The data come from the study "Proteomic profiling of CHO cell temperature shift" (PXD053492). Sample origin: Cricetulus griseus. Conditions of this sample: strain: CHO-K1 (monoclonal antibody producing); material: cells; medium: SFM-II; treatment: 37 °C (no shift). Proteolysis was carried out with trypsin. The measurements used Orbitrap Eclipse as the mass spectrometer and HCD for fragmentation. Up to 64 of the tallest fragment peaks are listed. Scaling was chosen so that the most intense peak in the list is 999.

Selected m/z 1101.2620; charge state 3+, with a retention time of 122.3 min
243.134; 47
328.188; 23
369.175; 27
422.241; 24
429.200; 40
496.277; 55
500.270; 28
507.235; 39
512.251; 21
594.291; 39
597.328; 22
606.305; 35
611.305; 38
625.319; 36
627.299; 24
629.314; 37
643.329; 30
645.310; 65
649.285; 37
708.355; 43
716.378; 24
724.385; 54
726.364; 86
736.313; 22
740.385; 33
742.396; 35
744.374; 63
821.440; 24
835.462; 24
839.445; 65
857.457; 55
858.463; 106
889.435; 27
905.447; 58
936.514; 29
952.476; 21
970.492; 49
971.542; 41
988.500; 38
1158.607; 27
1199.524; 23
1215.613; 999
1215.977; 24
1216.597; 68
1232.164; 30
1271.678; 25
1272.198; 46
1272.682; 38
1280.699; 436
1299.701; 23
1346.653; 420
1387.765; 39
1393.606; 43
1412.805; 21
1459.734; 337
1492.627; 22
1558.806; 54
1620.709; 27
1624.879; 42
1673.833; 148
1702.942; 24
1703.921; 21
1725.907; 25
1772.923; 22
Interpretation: LEADVTLPPVQGDLKTPDLSIQLPSADLEVK (highly likely)
PTMs: none | Precursor mass error: -1.9 ppm | Matched intensity: 29% | Bond coverage: 13 of 30 | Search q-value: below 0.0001 | Protein: Protein AHNAK2 isoform X2 (Ahnak2, A0A9J7FZR3) | Taxon: Cricetulus griseus | Neutral mass: 3300.764 Da
Peaks accounted for: 858.463 (y(8)), 971.542 (y(9)), 1299.701 (y(12)), 1412.805 (y(13)), 1624.879 (y(15)), 1725.907 (y(16)), 1232.164 (y(23)(2+)), 1280.699 (y(24)(2+)), 1387.765 (y(26)(2+)), 243.134 (b(2)), 429.200 (b(4)), 629.314 (b(6)), 742.396 (b(7)), 839.445 (b(8)), 936.514 (b(9)), 744.374 (y(7)-NH3), 1271.678 (y(24)-H2O(2+)), 1272.198 (y(24)-NH3(2+)), 611.305 (b(6)-H2O), 724.385 (b(7)-H2O), 821.440 (b(8)-H2O), 422.241 (int. PPVQ), 594.291 (int. PPVQGD)